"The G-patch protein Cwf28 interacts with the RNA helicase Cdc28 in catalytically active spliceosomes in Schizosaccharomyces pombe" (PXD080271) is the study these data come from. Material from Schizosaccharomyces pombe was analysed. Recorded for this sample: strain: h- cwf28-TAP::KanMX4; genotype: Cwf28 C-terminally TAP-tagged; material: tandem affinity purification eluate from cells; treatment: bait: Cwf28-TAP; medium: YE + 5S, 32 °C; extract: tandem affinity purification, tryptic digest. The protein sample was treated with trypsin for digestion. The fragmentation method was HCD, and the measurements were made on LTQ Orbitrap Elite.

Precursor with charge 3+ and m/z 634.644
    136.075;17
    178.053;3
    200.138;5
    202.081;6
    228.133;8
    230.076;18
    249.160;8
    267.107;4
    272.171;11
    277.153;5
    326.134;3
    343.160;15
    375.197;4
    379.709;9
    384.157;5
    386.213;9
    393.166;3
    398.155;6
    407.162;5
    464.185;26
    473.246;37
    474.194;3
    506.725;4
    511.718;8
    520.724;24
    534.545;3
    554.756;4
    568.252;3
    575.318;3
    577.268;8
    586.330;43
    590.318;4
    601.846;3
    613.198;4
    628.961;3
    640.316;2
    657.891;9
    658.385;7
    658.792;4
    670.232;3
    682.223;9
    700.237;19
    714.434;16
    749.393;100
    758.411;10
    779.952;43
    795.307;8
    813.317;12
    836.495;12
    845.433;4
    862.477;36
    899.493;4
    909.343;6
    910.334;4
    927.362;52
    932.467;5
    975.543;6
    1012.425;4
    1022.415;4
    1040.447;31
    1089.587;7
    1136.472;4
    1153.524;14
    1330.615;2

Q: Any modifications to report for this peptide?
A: No reportable modification.

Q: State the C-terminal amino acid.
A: R, arginine.

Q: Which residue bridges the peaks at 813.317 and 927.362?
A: The gap amounts to 114.045; the matching residue is asparagine (N) at residue mass 114.043.

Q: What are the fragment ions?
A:
- 136.075: Y immonium
- 200.138: internal IN-CO
- 202.081: internal SN
- 228.133: internal IN
- 249.160: internal LY-CO
- 267.107: b2
- 272.171: y2
- 277.153: internal LY
- 375.197: y6++
- 386.213: y3
- 398.155: b8-H2O++
- 407.162: b8++
- 464.185: b9++
- 473.246: y4
- 511.718: b10-H2O++
- 520.724: b10++
- 577.268: b11++
- 586.330: y5
- 601.846: y10++
- 613.198: b6
- 628.961: precursor-NH3+++
- 658.792: b12++
- 682.223: b7-H2O
- 700.237: b7
- 749.393: y6
- 795.307: b8-H2O
- 813.317: b8
- 862.477: y7
- 909.343: b9-H2O
- 910.334: b9-NH3
- 927.362: b9
- 1040.447: b10
- 1089.587: y9
- 1153.524: b11

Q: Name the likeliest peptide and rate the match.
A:
- EHCDAGSINLLYLSNPR, very high